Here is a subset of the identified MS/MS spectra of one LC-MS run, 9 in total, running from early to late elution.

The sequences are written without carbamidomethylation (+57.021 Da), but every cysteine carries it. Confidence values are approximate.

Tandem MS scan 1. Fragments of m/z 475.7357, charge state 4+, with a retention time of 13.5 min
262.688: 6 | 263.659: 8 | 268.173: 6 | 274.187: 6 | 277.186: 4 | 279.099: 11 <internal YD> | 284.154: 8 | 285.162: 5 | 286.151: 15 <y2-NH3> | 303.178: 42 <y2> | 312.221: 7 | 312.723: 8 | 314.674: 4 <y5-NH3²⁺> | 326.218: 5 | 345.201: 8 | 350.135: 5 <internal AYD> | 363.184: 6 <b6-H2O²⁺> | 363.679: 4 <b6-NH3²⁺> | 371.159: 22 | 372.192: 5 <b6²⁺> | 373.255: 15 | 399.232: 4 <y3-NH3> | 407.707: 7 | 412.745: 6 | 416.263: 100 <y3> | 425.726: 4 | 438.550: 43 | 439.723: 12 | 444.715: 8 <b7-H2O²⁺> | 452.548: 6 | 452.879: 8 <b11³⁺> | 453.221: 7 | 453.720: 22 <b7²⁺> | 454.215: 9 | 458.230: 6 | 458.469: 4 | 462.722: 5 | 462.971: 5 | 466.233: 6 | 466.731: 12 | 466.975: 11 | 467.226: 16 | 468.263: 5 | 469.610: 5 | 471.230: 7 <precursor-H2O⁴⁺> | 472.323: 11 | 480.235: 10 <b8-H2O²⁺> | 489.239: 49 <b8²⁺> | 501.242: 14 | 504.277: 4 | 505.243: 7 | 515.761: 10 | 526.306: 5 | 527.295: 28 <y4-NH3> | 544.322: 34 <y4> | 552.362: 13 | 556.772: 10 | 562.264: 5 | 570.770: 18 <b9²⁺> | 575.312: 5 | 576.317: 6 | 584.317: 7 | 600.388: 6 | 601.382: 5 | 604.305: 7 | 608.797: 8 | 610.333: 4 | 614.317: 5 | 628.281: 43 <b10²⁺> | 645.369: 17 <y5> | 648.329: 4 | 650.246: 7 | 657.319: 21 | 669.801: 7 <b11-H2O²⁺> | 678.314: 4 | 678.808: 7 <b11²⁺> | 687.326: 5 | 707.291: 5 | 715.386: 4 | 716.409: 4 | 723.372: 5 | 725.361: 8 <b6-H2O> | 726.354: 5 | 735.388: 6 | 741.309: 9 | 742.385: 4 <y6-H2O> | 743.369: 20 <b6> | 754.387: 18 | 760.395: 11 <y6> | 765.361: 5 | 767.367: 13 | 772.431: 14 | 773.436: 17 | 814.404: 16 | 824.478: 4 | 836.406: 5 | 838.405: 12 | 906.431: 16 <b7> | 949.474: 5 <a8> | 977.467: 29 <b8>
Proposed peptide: KRAEEEYAYDTQLQR
P(correct): 0.99
Competing matches: none close
Likely co-fragmented peptide: KRPAVVGDQVVVR (3+, m/z 474.95): y2 274.187, y3 373.255, y4 472.323, b5 552.362, y5 600.388, y7 772.431

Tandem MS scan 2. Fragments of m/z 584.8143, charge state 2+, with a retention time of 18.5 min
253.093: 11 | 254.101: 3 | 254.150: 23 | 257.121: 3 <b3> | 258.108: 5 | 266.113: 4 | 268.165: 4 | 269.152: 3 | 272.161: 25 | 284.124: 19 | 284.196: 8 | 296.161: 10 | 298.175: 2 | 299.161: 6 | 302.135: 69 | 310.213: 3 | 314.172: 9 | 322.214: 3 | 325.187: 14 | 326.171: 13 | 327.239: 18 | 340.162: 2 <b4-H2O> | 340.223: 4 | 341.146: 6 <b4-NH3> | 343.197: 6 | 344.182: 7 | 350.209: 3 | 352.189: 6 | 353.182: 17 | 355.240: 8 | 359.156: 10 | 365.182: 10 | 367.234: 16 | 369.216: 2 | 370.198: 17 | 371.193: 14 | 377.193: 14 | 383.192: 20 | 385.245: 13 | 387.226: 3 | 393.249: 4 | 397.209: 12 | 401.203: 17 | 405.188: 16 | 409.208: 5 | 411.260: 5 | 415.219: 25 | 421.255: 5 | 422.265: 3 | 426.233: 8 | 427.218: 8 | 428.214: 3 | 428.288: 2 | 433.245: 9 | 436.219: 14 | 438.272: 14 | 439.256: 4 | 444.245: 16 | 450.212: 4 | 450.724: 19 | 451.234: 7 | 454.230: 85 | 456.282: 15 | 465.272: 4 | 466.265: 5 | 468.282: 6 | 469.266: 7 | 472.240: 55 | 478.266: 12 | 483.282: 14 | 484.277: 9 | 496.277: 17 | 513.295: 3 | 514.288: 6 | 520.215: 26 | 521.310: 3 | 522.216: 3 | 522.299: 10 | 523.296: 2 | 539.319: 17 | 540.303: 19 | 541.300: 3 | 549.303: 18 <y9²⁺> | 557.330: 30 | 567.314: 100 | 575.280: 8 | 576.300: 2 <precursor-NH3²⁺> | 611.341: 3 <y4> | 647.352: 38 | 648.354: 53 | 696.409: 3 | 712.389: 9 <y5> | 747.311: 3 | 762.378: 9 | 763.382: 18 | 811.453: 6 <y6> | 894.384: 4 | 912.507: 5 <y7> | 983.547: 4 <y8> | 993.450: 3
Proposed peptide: ANATVTWLHR
P(correct): 0.90
Competing matches: none close

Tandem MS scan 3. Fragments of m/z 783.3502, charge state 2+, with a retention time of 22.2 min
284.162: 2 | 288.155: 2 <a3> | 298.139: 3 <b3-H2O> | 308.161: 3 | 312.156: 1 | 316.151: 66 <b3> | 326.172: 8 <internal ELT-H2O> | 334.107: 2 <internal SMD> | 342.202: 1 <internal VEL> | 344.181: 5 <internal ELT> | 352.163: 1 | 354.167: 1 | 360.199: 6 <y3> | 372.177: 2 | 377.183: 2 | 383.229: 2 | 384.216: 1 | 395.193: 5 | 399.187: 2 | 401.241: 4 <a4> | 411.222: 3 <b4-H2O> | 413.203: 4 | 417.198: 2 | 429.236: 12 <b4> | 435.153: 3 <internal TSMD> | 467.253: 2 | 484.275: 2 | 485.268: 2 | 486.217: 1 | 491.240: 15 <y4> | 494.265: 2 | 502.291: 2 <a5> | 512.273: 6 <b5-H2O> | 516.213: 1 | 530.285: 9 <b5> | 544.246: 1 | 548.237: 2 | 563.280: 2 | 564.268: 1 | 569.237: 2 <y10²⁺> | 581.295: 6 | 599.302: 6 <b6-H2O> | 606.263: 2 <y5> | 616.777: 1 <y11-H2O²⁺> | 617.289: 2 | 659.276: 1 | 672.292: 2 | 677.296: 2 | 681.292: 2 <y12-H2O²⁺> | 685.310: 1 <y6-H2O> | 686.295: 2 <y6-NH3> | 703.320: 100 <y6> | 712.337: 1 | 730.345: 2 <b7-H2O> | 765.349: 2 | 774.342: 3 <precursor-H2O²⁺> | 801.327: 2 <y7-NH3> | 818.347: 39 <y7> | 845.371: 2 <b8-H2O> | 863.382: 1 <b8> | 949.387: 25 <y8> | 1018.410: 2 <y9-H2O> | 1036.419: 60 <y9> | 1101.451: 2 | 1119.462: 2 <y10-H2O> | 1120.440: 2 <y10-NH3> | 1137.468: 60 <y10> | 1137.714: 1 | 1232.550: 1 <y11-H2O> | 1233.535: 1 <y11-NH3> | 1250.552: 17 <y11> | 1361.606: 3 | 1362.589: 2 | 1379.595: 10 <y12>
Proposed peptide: SVELTSMDPDMQGR
P(correct): 0.99
Competing matches: none close

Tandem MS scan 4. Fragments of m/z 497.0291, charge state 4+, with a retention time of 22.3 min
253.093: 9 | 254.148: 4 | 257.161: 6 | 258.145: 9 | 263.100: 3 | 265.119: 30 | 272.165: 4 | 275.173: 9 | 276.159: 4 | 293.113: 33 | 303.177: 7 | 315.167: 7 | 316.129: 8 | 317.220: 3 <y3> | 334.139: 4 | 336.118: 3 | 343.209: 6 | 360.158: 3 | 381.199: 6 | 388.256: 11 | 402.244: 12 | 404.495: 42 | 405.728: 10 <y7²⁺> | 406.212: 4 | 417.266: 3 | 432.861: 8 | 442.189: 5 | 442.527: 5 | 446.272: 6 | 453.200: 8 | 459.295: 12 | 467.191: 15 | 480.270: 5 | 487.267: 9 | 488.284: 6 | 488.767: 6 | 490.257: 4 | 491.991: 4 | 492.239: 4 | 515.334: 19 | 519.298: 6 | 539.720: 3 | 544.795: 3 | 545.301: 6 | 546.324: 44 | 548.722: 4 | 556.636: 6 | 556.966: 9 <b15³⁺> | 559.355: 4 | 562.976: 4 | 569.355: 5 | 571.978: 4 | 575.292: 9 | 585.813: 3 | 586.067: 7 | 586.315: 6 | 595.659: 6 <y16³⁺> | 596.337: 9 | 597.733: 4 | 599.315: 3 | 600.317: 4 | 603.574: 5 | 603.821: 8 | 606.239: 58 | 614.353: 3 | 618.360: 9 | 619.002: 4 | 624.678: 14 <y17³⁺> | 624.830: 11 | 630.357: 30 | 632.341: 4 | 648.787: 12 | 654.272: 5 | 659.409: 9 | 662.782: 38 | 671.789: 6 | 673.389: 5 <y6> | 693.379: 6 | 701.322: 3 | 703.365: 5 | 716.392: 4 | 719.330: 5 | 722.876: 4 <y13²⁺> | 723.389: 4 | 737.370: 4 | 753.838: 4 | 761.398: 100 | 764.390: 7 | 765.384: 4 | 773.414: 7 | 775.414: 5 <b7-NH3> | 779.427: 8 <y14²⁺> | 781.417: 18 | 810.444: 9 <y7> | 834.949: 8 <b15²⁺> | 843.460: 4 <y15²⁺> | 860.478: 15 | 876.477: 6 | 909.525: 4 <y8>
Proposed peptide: ISVQLNHANVVHINELGK
P(correct): 0.90
Competing matches: none close
Likely co-fragmented peptide: HDKDGDQHYDLLSALQK (4+, m/z 496.50): b2 253.093, y2 275.173, y3 388.256, y4 459.295, y5 546.324, y6 659.409

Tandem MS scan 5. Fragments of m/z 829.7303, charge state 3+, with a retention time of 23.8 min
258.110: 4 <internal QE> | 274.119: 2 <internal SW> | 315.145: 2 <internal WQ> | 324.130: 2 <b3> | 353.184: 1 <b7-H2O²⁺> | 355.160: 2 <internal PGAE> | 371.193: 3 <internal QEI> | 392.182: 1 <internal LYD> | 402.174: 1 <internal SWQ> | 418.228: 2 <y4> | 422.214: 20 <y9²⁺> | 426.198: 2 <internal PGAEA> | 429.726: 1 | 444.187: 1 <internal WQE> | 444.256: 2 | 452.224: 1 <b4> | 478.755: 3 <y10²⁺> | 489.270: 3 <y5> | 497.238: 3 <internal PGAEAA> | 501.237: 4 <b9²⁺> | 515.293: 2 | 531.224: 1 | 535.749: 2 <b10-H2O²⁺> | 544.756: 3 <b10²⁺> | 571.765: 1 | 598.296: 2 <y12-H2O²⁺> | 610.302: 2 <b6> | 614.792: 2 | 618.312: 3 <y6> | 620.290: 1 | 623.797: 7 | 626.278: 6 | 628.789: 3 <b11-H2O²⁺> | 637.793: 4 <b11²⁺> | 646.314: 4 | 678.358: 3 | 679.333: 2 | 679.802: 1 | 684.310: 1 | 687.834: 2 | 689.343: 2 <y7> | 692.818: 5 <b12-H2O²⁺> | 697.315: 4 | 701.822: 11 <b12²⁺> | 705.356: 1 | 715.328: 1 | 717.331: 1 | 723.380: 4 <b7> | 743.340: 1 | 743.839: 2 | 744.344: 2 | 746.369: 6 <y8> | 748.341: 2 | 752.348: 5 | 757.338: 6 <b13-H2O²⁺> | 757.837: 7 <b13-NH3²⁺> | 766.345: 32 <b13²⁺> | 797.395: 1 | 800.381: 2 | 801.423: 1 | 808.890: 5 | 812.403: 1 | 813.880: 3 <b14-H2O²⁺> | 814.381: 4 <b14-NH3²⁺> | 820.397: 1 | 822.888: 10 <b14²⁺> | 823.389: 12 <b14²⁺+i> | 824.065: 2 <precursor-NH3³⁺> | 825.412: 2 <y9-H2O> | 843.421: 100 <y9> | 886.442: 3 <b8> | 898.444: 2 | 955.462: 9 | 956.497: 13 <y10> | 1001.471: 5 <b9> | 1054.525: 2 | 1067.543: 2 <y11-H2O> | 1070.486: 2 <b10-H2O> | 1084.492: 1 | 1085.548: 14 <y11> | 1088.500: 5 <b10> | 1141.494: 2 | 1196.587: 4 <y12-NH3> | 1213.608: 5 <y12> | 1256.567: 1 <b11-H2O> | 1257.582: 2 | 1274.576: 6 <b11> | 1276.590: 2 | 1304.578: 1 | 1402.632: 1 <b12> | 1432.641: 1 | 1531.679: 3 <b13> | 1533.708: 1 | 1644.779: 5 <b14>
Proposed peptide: HGEKGTLYDSWQEIPGAEAAEAK
P(correct): 0.99
Competing matches: none close

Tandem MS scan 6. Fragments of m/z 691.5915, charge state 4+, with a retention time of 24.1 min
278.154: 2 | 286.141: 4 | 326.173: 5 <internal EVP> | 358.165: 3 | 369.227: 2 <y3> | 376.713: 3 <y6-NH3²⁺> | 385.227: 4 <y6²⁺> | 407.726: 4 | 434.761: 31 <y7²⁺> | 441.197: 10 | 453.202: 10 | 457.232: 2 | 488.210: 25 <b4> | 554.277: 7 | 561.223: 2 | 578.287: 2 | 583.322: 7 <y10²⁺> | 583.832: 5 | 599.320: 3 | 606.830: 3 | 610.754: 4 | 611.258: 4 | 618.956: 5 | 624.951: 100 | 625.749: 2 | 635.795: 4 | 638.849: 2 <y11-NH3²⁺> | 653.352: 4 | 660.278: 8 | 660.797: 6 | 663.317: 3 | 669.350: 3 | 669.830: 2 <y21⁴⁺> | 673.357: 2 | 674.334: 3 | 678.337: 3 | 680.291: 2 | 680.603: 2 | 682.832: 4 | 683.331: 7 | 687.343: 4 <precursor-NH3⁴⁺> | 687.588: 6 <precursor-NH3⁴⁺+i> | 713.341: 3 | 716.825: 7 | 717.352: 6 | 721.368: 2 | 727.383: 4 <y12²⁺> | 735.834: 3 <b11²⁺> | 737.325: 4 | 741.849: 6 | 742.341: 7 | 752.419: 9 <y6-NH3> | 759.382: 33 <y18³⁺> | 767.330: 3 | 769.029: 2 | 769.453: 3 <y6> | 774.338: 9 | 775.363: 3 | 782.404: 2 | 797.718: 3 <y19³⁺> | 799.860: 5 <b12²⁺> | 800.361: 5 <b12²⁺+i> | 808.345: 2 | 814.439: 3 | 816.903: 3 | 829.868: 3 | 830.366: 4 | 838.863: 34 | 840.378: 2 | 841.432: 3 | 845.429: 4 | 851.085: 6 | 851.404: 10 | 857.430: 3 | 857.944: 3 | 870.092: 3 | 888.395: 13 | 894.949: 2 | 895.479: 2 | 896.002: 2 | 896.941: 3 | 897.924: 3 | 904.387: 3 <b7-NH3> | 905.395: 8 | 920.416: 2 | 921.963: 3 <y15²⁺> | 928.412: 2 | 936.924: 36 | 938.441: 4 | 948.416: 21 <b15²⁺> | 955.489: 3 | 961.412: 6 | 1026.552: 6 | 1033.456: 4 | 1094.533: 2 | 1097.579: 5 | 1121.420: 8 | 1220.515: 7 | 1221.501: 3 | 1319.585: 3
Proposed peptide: SREDYRNEFLCQPAEVPFRPPR
P(correct): 0.90
Competing matches: none close

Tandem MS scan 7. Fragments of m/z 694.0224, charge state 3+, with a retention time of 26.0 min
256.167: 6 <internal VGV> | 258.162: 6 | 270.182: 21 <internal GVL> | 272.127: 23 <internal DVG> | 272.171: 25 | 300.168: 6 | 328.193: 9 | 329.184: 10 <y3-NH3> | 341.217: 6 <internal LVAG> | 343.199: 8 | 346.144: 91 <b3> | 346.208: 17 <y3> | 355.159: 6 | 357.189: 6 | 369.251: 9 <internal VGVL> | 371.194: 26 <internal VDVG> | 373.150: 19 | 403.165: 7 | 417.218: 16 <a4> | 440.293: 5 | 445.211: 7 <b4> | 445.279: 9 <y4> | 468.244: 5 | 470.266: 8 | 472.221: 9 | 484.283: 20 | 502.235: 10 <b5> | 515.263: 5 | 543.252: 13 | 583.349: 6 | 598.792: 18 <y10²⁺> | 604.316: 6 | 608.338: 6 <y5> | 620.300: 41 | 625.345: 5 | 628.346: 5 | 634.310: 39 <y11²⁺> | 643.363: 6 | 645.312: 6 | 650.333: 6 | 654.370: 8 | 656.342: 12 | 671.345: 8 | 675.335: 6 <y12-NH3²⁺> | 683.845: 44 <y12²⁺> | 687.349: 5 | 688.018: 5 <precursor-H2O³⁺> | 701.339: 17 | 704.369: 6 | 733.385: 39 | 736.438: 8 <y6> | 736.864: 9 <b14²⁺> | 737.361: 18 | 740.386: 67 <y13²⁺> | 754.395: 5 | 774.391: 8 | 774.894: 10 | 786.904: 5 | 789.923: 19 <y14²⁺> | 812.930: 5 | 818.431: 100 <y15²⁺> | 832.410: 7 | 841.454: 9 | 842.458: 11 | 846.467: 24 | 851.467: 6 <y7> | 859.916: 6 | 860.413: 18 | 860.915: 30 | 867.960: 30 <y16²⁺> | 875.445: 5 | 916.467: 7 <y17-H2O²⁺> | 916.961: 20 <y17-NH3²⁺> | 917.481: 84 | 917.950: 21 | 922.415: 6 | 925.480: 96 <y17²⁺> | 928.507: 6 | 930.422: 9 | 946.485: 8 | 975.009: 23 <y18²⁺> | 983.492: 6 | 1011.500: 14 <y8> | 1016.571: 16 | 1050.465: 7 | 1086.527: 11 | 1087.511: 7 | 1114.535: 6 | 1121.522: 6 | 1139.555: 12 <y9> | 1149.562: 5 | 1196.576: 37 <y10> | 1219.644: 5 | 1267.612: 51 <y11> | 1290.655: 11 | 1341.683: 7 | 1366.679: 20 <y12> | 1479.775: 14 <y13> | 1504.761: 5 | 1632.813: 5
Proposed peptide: MVDVGVLVAGQCDKYVQAK
P(correct): 0.99
Competing matches: none close

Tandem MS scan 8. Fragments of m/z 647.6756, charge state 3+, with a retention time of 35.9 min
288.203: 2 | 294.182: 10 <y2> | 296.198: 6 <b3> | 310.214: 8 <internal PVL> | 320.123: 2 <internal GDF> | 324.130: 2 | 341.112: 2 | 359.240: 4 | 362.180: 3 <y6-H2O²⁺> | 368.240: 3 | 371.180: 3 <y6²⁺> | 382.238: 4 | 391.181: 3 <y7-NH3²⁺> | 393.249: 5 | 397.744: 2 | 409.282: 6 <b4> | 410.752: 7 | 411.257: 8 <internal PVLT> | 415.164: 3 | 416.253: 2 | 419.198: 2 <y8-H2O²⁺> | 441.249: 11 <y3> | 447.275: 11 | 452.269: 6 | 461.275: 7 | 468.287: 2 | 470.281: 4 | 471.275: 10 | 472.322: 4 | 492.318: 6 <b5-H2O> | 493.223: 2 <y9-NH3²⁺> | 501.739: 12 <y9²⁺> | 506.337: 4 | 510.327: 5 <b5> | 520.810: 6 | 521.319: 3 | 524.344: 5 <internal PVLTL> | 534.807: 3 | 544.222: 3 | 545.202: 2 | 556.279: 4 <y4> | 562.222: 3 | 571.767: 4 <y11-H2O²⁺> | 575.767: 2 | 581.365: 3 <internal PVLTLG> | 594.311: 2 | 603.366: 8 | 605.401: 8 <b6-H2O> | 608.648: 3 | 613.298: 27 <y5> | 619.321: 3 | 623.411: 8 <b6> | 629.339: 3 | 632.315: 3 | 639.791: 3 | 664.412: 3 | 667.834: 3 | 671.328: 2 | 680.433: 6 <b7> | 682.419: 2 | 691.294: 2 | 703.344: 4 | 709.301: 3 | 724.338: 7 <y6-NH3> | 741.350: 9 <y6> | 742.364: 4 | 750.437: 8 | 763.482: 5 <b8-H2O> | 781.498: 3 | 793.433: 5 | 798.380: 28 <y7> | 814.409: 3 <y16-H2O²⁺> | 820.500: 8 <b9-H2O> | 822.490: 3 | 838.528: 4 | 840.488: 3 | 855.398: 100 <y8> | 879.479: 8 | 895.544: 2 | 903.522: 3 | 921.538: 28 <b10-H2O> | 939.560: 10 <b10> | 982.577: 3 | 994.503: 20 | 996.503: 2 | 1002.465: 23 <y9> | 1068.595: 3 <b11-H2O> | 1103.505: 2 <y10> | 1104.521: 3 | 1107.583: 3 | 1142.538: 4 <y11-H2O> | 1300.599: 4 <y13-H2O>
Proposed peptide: VPVLTLGTGTFGGQGDFFK
P(correct): 0.99
Competing matches: none close

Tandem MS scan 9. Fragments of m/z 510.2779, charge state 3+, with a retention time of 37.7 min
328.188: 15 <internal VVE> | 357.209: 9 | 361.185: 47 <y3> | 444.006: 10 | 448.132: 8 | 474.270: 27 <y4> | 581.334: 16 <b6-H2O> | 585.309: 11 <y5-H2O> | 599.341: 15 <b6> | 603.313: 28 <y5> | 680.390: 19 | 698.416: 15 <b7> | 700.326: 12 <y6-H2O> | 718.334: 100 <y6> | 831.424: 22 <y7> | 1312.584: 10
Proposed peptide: IGTVVEVIDEIADR
P(correct): 0.90
Competing matches: none close

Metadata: Organism of origin: Myxococcus xanthus DK 1622. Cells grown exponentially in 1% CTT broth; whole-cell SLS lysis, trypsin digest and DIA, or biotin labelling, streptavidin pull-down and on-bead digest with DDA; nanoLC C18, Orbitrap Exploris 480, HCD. Experimental condition: strain: DK1622 background; material: cells. Cleaved with trypsin. Note that the data were acquired on Orbitrap Exploris 480 with HCD fragmentation.